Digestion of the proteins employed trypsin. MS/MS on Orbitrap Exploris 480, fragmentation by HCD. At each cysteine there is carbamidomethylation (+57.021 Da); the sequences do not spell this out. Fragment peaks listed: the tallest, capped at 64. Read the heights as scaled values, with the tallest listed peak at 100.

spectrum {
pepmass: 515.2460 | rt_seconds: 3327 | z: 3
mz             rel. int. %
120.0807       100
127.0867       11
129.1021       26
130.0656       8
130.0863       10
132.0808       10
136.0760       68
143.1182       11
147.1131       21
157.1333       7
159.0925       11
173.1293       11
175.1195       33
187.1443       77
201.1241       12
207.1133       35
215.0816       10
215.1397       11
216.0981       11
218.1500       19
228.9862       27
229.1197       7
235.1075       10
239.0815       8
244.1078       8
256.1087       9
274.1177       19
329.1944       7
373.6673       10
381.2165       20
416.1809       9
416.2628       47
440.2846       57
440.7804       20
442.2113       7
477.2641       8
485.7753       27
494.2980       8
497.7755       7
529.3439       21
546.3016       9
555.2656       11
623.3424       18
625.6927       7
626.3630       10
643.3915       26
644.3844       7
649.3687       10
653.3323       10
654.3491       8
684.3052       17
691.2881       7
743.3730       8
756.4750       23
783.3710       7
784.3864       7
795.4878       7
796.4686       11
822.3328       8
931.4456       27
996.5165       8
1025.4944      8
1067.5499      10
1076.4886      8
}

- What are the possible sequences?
  FSFHDGMVELYAK
Probability: 99%
Other possibilities: none in contention

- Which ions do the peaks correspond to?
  [(147.1131, "y1"), (218.1500, "y2"), (381.2165, "y3"), (494.2980, "y4"), (623.3424, "y5"), (1025.4944, "y9"), (235.1075, "b2"), (691.2881, "b6"), (822.3328, "b7"), (129.1021, "y1-H2O"), (130.0863, "y1-NH3"), (201.1241, "y2-NH3"), (477.2641, "y4-NH3"), (207.1133, "a2"), (120.0807, "Imm-F"), (136.0760, "Imm-Y")]

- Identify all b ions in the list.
  b2, b6 and b7.